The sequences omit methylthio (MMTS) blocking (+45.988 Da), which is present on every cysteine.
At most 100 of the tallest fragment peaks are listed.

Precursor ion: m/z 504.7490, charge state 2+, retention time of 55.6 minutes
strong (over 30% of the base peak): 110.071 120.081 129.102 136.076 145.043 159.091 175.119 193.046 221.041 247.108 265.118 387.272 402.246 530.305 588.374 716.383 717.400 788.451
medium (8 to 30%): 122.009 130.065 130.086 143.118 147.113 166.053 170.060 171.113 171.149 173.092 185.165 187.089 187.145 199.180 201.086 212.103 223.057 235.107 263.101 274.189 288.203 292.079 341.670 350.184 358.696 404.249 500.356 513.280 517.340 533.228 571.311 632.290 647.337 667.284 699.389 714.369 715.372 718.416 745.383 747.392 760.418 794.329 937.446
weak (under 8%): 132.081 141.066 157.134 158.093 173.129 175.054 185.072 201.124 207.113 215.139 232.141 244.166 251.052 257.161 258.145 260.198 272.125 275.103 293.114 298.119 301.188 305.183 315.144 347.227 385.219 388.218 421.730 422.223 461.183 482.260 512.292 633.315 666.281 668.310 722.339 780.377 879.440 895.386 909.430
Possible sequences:
1. ACAEALGSLK | 99%
Modifications: only the fixed ones
Monoisotopic mass: 1007.4780 Da
Precursor mass error: +5.4 ppm
Backbone bonds with an ion: 9 of 9
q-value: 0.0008
Residues the ladder does not order: none
Fragment annotation: 129.10 is y1-H2O, 130.09 is y1-NH3, 147.11 is y1, 193.05 is a2, 221.04 is b2, 258.15 is int. LGS, 260.20 is y2, 272.13 is int. AEA, 292.08 is b3, 347.23 is y3, 404.25 is y4, 517.34 is y5, 588.37 is y6, 717.40 is y7, 788.45 is y8, 937.45 is y9

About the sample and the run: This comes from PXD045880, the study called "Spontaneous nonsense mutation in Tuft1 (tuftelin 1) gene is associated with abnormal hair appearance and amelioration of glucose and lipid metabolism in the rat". The sample analysed here came from Rattus norvegicus. The sample: strain: BXH6 recombinant inbred; material: liver; genotype: Tuft1 nonsense mutant. The sample was digested using trypsin. Which instrument and fragmentation? Orbitrap Exploris 480 and HCD.